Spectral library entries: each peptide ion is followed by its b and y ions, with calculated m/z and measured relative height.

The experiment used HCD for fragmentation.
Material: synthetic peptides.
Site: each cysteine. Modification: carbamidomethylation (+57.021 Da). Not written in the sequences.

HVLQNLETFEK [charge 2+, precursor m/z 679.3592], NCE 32
147.113	17	y1
237.135	100	b2
276.155	13	y2
350.219	11	b3
353.206	4	b6^2
417.727	3	b7^2
423.224	13	y3
478.277	6	b4
524.271	24	y4
592.320	9	b5
653.314	10	y5
705.404	9	b6
766.398	6	y6
834.447	10	b7
880.441	11	y7
935.495	7	b8
1008.500	11	y8
1082.563	4	b9
1121.584	65	y9
1211.605	4	b10
1220.652	14	y10

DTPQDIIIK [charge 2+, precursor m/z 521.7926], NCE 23
147.113	2	y1
217.082	9	b2
413.755	100	y7^2
464.279	1	y8^2
601.392	2	y5
729.451	1	y6
826.503	21	y7

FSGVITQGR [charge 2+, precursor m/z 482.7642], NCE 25
232.140	5	y2
235.108	33	b2
287.669	4	y5^2
292.129	17	b3
360.199	8	y3
365.714	2	y7^2
391.198	21	b4
409.230	3	y8^2
461.247	51	y4
504.282	5	b5
574.331	100	y5
673.399	10	y6
730.421	77	y7
817.453	31	y8

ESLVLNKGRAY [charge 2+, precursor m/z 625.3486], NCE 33
182.081	3	y1
217.082	15	b2
253.118	1	y2
330.166	28	b3
354.693	5	y6^2
409.219	2	y3
411.235	16	y7^2
429.234	10	b4
460.769	13	y8^2
466.241	25	y4
499.293	4	b9^2
517.311	12	y9^2
534.812	4	b10^2
542.318	1	b5
560.827	11	y10^2
594.336	20	y5
708.379	64	y6
821.463	100	y7
920.531	37	y8
1033.615	7	y9

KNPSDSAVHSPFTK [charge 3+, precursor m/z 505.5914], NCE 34
147.113	67	y1
243.145	50	b2
248.160	89	y2
358.690	56	y6^2
395.229	17	y3
408.224	6	y7^2
468.730	11	b9^2
487.259	6	y9^2
492.282	100	y4
512.246	11	b10^2
542.257	17	b5
579.314	89	y5
588.288	11	y11^2
629.289	22	b6
636.815	39	y12^2
693.836	11	y13^2
700.326	28	b7
716.373	67	y6
799.394	17	b8
815.441	11	y7
973.510	11	y9
1088.537	6	y10
1175.569	6	y11

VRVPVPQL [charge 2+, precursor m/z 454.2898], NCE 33
132.102	5	y1
226.653	2	b4^2
256.177	4	b2
260.160	3	y2
324.713	2	b6^2
355.245	9	b3
357.213	16	y3
452.298	4	b4
551.366	100	b5
776.478	9	b7

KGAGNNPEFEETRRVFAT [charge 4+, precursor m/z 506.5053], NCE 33
120.066	13	y1
186.124	1	b2
191.103	2	y2
257.161	5	b3
271.638	2	b6^2
314.182	12	b4
320.164	1	b7^2
375.224	1	y6^2
425.748	28	y7^2
428.225	26	b5
490.270	9	y8^2
494.584	58	y12^3
542.268	41	b6
554.791	14	y9^2
593.341	2	y5
628.325	100	y10^2
639.321	4	b7
692.846	56	y11^2
741.373	60	y12^2

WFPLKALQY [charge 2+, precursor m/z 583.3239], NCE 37
182.081	31	y1
310.140	13	y2
334.155	17	b2
416.750	21	y7^2
423.224	5	y3
494.261	4	y4
544.292	5	b4
622.356	52	y5
735.440	23	y6
743.424	6	b6
832.493	100	y7
856.508	3	b7
979.561	8	y8

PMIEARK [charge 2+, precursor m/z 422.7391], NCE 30
147.113	7	y1
229.101	43	b2
342.185	5	b3
374.213	3	y6^2
374.251	24	y3
503.294	38	y4
616.378	100	y5
698.365	1	b6
747.418	81	y6

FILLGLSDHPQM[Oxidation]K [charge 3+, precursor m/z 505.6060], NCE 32
147.113	10	y1
261.160	94	b2
294.148	15	y2
328.663	6	y5^2
374.244	21	b3
386.176	3	y6^2
422.207	4	y3
429.692	22	y7^2
486.234	20	y8^2
514.745	100	y9^2
519.260	73	y4
571.287	84	y10^2
627.829	60	y11^2
656.318	26	y5
684.371	5	y12^2
771.345	12	y6
858.377	46	y7
971.461	8	y8
1028.483	67	y9
1141.567	9	y10

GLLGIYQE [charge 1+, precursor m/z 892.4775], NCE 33
171.113	19	b2
276.119	24	y2
284.197	38	b3
341.218	100	b4
439.182	19	y3
454.302	15	b5
617.366	4	b6

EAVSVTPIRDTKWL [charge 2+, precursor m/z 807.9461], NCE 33
201.087	29	b2
300.155	84	b3
318.181	31	y2
387.187	43	b4
446.276	7	y3
565.322	8	y9^2
587.304	14	b6
742.399	21	b13^2
1028.589	100	y8
1068.568	25	b10
1129.636	82	y9
1169.616	13	b11
1228.705	32	y10
1297.711	53	b12
1315.737	89	y11